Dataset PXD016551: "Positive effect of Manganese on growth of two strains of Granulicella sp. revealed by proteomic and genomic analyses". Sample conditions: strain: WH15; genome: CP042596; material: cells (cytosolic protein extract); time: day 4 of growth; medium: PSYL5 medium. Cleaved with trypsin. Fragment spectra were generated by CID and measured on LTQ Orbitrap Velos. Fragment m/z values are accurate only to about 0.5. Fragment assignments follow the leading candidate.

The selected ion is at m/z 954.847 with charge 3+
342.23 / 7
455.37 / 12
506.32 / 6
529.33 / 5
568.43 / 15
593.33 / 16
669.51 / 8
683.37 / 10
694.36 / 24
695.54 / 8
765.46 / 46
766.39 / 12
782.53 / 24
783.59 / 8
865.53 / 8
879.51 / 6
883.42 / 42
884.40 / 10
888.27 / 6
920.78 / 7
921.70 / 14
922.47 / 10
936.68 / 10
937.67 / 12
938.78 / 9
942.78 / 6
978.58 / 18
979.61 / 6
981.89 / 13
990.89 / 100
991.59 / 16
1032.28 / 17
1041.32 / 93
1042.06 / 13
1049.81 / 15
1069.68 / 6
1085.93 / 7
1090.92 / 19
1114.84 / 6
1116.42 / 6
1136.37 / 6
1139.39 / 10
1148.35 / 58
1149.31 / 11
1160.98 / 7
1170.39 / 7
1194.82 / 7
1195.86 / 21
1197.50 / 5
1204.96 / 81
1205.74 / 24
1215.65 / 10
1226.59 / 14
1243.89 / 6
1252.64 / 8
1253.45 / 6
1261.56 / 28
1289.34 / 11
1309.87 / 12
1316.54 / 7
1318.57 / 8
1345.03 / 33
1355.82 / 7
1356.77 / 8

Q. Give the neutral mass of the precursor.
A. The value is 2861.519 Da, the product of (m/z − 1.00728) and 3.

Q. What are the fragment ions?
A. 593.33 y5, 694.36 y6, 765.46 y7, 978.58 y10, 1226.59 y12, 1355.82 y13, 990.89 y19++, 1041.32 y20++, 1090.92 y21++, 1148.35 y22++, 1204.96 y23++, 1261.56 y24++, 342.23 b3, 455.37 b4, 568.43 b5, 683.37 b6, 782.53 b7, 883.42 b8, 1194.82 b11, 1049.81 b20++, 1345.03 b26++, 669.51 y13-H2O++, 1032.28 y20-H2O++, 1195.86 y23-H2O++, 865.53 b8-H2O, 695.54 y6 isotope, 766.39 y7 isotope, 783.59 b7 isotope, 884.40 b8 isotope, 979.61 y10 isotope

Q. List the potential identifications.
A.
1) DLLLLDVTPLTLSIETM(+15.99)GGVATGM(+15.99)ITR	99%

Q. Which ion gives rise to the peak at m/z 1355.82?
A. At m/z 1355.82: y13, corresponding to the last 13 residues (ETMGGVATGMITR), charge 1+.